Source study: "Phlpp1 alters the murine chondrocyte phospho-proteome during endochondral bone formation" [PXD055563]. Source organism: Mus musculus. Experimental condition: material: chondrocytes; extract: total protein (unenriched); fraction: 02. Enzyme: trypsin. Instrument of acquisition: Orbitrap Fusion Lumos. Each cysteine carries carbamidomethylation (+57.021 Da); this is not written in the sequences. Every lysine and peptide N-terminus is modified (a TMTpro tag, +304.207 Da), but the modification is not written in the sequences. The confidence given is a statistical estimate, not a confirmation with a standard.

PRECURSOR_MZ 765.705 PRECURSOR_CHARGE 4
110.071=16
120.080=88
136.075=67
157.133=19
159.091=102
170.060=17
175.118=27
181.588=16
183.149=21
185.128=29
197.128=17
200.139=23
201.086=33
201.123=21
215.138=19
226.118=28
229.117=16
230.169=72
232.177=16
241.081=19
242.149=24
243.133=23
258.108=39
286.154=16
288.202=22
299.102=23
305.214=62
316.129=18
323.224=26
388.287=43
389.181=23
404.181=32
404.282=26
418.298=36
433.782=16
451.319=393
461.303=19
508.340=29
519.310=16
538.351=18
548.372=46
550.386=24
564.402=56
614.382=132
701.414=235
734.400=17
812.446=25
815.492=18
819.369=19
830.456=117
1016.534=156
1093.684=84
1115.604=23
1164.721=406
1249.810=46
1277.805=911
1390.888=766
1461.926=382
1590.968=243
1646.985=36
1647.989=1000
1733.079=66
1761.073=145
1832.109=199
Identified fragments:
y1	451.319
y2	614.382
y3	701.414
y4	830.456
y5	1016.534
y6	1115.604
b2^2	433.782
b4	1093.684
b5	1164.721
b6	1277.805
b7	1390.888
b8	1461.926
b9	1590.968
b10	1647.989
b11	1761.073
b12	1832.109
y4-H2O	812.446
b10-H2O^2	815.492
a6	1249.810
a11	1733.079
AL-CO internal	157.133
AL internal	185.128
AE internal	201.086
EV-CO internal	201.123
EV internal	229.117
GIA internal	242.149
AEG internal	258.108
VW internal	286.154
WE internal	316.129
Y immonium	136.075
W immonium	159.091
intact tag	305.214
Proposed sequence: KEVQALIAEGIALVWESYK - near certain, 99%
Chemical formula: C124[13C]21H234N26[15N]6O38
Calculated mass: 3058.7888 Da
Backbone bonds with an ion: 16 of 18
Protein's organism: Mus musculus
Measured neutral mass: 3058.791 Da